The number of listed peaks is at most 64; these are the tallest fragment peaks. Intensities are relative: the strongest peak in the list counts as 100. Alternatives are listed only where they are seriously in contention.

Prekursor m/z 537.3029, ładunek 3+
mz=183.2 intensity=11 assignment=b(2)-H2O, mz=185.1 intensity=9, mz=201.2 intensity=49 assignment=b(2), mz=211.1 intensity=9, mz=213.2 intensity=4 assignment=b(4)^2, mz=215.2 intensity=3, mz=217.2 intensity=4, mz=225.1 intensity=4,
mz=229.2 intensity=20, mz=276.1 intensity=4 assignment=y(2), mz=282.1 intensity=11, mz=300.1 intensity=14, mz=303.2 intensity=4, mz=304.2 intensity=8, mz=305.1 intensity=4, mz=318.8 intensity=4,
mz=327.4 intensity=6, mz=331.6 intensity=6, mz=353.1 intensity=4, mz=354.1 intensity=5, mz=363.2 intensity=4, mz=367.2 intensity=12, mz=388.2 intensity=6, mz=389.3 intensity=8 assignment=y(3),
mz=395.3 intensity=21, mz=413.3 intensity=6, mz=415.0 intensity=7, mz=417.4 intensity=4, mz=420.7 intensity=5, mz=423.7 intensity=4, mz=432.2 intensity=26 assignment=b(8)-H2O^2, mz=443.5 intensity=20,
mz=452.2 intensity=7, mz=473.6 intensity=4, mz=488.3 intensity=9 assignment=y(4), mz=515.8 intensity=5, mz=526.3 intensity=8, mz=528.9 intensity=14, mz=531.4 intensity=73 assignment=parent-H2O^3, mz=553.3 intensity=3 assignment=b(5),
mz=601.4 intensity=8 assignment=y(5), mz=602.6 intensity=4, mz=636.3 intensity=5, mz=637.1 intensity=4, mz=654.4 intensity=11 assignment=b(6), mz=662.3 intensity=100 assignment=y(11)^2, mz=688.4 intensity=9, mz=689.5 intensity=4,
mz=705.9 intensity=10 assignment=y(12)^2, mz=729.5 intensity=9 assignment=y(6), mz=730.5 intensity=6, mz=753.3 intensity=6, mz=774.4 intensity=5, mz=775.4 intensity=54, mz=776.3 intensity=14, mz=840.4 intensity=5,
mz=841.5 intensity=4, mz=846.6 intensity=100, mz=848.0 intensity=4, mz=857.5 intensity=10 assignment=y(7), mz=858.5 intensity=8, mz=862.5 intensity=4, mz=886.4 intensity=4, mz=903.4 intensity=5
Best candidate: SISHQTVQQLVLEK - 99%
Formula: C70H120N20O23
Error: +2.1 ppm
Backbone bonds with an ion: 11 of 13
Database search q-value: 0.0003
Order taken from the database: S1-I2, E13-K14

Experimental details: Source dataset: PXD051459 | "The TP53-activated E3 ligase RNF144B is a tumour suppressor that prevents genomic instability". Sampled organism(s): Mus musculus. Sample conditions: material: oncogene-expressing (E1A, HRas G12V) mouse embryonic fibroblasts; genotype: control shRNA (Renilla); medium: DMEM with 10% FBS. The digestion used trypsin. Precursors were fragmented using HCD; instrument: Orbitrap Eclipse. The fragment scans are low resolution (about ±0.5 m/z).